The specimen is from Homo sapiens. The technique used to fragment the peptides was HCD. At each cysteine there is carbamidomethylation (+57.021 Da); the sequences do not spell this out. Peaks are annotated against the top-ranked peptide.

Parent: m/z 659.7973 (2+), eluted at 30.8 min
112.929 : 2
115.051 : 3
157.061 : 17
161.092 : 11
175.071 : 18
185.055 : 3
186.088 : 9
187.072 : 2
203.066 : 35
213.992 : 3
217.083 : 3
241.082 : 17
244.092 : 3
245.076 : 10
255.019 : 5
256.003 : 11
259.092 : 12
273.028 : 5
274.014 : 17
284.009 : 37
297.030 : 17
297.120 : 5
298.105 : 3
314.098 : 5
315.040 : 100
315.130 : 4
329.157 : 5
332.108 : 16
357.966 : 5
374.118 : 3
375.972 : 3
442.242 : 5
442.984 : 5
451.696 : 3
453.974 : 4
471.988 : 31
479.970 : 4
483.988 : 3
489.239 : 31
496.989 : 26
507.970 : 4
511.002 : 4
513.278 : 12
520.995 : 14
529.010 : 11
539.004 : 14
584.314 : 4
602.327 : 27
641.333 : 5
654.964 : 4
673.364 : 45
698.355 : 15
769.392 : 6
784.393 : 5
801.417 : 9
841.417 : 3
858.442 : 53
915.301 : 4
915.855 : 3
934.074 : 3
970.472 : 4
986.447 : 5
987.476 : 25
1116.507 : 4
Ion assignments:
  161.092 y2
  489.239 y5
  602.327 y6
  673.364 y7
  801.417 y8
  858.442 y9
  987.476 y10
  1116.507 y11
  203.066 b2
  332.108 b3
  986.447 b9
  315.130 y4-18
  584.314 y6-18
  784.393 y8-17
  841.417 y9-17
  970.472 y10-17
  185.055 b2-18
  314.098 b3-18
  175.071 a2
  244.092 int GDA
  329.157 int RGD
  374.118 int DEE
  442.242 int LRGD
Candidates, best first:
#1 SDEEGQALRGDAA - 99%
PTMs: none
Formula: C51H83N17O24
Theoretical neutral mass: 1317.5797 Da
Mass error: +0.3 ppm
Explained intensity: 41%
Organism: Homo sapiens
Neutral mass: 1317.580 Da
Stretches of unproven order: S1-D2, G10-D11